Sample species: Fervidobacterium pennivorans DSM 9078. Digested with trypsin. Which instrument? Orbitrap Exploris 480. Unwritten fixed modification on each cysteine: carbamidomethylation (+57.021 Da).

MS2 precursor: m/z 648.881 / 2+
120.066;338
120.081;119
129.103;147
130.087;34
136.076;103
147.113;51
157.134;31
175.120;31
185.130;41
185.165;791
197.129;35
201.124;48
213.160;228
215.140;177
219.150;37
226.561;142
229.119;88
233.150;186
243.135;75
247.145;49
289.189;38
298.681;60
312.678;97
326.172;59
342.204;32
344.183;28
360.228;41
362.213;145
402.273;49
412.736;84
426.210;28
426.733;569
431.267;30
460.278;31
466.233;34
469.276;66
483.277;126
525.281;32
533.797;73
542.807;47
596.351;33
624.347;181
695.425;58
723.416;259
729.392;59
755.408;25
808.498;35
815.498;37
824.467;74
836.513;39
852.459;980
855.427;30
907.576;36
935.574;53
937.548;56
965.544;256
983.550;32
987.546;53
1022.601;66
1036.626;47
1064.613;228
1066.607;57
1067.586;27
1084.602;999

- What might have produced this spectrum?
  LVPGDRVVVELT
Reliability: 99%
Close rivals: none found

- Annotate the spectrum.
  120.066 → y(1)
185.165 → a(2)
197.129 → internal-VP
201.124 → internal-VE-CO
213.160 → b(2)
215.140 → y(2)-H2O
229.119 → internal-VE
233.150 → y(2)
243.135 → internal-EL
342.204 → internal-VEL
344.183 → y(3)-H2O
426.210 → internal-PGDR
525.281 → internal-PGDRV
533.797 → y(10)-H2O^2+
542.807 → y(10)^2+
624.347 → internal-PGDRVV
815.498 → y(7)
836.513 → b(8)
907.576 → a(9)
935.574 → b(9)
987.546 → y(9)
1064.613 → b(10)
1066.607 → y(10)-H2O
1067.586 → y(10)-NH3
1084.602 → y(10)

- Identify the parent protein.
  Translation initiation factor IF-1 (infA, H9UD74), residues 51 to 62.

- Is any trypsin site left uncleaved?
  1 in total, after R6.

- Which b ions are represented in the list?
  b2, b8, b9 and b10.